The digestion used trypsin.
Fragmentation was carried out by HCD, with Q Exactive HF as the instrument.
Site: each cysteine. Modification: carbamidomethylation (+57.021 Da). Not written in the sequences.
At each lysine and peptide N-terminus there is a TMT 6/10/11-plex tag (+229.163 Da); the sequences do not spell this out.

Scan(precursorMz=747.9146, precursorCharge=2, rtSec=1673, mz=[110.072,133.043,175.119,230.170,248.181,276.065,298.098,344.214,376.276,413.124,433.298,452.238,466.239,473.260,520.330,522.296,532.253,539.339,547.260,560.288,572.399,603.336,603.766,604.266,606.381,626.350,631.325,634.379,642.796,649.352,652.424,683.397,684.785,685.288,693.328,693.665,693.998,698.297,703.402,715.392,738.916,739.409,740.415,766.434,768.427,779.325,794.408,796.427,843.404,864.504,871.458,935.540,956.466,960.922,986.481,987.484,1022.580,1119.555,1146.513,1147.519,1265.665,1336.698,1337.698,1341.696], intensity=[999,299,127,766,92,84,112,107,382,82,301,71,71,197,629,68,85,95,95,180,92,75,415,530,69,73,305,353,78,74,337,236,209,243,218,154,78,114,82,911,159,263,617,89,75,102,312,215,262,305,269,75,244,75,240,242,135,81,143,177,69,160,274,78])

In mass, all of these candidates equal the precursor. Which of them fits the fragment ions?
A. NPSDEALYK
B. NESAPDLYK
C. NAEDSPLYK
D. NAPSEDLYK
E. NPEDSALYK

Answer: B (NESAPDLYK). The b and y ions that match come to 6 for A, 12 for B, 6 for C, 6 for D and 6 for E.

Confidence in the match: 0.99
Marked peaks:
  376.28 y1 +K
  539.34 y2 +Y
  652.42 y3 +L
  864.50 y5 +PD
  935.54 y6 +A
  1022.58 y7 +S
  344.21 b1 +N
  473.26 b2 +E
  560.29 b3 +S
  631.33 b4 +A
  843.40 b6 +PD
  1119.56 b8 +LY
  738.92 parent-H2O 2+
  739.41 parent-NH3 2+
  230.17 tag ion